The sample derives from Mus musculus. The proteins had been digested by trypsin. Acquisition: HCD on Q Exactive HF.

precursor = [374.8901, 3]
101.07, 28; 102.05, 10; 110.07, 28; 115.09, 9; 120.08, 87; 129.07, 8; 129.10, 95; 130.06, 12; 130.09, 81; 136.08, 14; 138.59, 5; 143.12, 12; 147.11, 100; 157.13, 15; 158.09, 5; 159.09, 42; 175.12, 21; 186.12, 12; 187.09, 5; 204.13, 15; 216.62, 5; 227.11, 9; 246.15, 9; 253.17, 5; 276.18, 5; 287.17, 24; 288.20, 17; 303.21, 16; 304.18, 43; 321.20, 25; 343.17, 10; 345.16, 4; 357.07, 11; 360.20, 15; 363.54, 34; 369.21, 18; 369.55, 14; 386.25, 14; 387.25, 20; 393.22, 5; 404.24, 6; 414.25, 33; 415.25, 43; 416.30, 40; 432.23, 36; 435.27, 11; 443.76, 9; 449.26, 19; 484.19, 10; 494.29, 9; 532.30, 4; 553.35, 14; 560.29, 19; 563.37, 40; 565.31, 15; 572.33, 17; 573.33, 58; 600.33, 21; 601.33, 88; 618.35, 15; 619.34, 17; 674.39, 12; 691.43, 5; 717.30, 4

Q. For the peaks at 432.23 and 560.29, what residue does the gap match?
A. The peaks are 128.06 apart, matching glutamine (Q) with residue mass 128.06.

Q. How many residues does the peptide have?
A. Its length is 8 residues.

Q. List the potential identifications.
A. RFQQFIRK
Estimated confidence: very strong
Close rivals: none in contention

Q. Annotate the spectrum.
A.
147.11 y1
303.21 y2
416.30 y3
563.37 y4
691.43 y5
304.18 b2
432.23 b3
216.62 b3^2+
560.29 b4
129.10 y1-H2O
130.09 y1-NH3
674.39 y5-NH3
276.18 a2
404.24 a3
532.30 a4
369.21 prec-NH3^3+
101.07 imm Q
120.08 imm F

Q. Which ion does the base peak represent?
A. m/z 147.11 is labelled y1, which refers to the last residue (K), charge 1+.

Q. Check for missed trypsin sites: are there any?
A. The enzyme failed to cut after R1 and R7, giving a count of 2.

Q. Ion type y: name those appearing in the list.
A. y1, y2, y3, y4 and y5.

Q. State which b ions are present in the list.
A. b2, b3 and b4.